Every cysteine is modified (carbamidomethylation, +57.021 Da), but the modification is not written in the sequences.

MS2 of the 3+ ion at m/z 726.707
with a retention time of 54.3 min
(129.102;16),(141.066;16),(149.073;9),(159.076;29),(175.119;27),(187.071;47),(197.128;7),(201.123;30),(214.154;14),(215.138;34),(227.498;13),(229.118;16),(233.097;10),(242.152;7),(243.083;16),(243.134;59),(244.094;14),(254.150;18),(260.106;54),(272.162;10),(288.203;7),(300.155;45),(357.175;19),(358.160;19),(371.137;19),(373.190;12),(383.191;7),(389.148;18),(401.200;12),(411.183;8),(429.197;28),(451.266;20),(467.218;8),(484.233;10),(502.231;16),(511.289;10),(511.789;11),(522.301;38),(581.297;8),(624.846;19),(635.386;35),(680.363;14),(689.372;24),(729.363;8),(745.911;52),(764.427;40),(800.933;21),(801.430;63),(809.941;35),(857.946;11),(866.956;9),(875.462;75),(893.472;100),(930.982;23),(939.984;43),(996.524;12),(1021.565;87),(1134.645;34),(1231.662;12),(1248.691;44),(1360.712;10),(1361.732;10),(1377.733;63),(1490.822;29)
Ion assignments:
ion	m/z
y1+ +R	175.119
y2+ +L	288.203
y3+ +Y	451.266
y4+ +A	522.301
y5+ +L	635.386
y6+ +E	764.427
y7+ +E	893.472
y8+ +K	1021.565
y8++	511.289
y9+ +L	1134.645
y10+ +N	1248.691
y10++	624.846
y11+ +E	1377.733
y11++	689.372
y12+ +I	1490.822
y12++	745.911
y13++ +Q	809.941
y14++ +M	875.462
y15++ +E	939.984
y16++ +L	996.524
b2+ +AD	187.071
b3+ +L	300.155
b4+ +E	429.197
y10-NH3+	1231.662
y11-NH3+	1360.712
y11-H2O++	680.363
y13-H2O++	800.933
y13-NH3++	801.430
y14-NH3++	866.956
y15-H2O++	930.982
b4-H2O+	411.183
a2+	159.076
a3+	272.162
a4+	401.200
int(DL-CO)	201.123
int(LE-CO)	215.138
int(DL)	229.118
int(LE)	243.134
int(EN)	244.094
int(MQ)	260.106
int(IEN)	357.175
int(DLE)	358.160
int(EMQ-H2O)	371.137
int(MQI)	373.190
int(EMQ)	389.148
int(LEMQ)	502.231
y8++ 13C	511.789
Likeliest peptide: ADLEMQIENLKEELAYLR
Conf.: 99%
Modifications: none | Bonds covered: 16 of 17 | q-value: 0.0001

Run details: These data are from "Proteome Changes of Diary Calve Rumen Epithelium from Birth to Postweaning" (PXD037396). Origin (species): Bos taurus. Sample conditions: strain: Holstein; material: rumen epithelium. Digestion protease: trypsin. Acquisition: HCD on Q Exactive HF.